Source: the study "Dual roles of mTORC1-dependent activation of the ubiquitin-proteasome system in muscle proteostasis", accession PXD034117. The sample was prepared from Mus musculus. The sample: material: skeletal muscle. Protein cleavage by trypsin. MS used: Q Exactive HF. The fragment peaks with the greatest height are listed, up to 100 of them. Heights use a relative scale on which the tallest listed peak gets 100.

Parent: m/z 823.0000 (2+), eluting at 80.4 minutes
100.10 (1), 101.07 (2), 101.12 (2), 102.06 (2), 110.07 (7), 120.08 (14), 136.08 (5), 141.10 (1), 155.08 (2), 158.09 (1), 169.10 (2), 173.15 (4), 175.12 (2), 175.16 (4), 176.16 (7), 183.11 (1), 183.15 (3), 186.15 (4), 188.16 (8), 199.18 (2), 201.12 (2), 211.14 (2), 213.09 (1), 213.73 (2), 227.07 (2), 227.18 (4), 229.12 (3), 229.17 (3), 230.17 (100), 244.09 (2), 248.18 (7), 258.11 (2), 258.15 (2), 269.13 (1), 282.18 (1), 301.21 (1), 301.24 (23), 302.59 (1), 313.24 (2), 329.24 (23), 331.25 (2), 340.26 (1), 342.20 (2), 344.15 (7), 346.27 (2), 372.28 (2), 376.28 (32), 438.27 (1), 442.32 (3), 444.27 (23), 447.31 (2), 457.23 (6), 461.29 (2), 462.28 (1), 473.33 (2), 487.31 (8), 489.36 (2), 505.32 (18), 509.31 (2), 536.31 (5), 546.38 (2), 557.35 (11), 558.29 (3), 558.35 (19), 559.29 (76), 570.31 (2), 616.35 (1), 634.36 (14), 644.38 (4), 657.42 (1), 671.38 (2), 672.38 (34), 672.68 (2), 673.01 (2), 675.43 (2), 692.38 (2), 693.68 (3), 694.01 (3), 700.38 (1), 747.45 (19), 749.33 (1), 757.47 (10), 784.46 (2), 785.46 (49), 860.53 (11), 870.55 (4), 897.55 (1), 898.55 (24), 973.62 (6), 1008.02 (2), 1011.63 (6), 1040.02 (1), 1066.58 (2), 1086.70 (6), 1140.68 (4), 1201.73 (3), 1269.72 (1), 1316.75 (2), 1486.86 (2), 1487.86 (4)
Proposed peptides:
* (tmt)-VDDLLIIEEK(tmt)	near certain
Theoretical neutral mass: 1643.9751 Da | Mass error: +6.3 ppm | Intensity explained: 73% | From protein: Cytoplasmic dynein 1 heavy chain 1 (Dync1h1, Q9JHU4) | Residues: 845-854 | Protein's organism: Mus musculus | Neutral mass: 1643.985 Da | Residues whose order the peaks leave open: none
Peak annotations: 376.28 [y1], 505.32 [y2], 634.36 [y3], 747.45 [y4], 860.53 [y5], 973.62 [y6], 487.31 [y6++], 1086.70 [y7], 1201.73 [y8], 1316.75 [y9], 329.24 [b1], 444.27 [b2], 559.29 [b3], 672.38 [b4], 785.46 [b5], 898.55 [b6], 1011.63 [b7], 1140.68 [b8], 1269.72 [b9], 616.35 [y3-H2O], 301.24 [a1], 644.38 [a4], 757.47 [a5], 870.55 [a6], 199.18 [int(LL-CO)], 201.12 [int(DL-CO)], 227.18 [int(LL)], 229.12 [int(DL)], 340.26 [int(LLI)], 342.20 [int(DLL)], 344.15 [int(DDL)], 457.23 [int(DDLL)], 102.06 [imm. E], 230.17 [cleaved tag]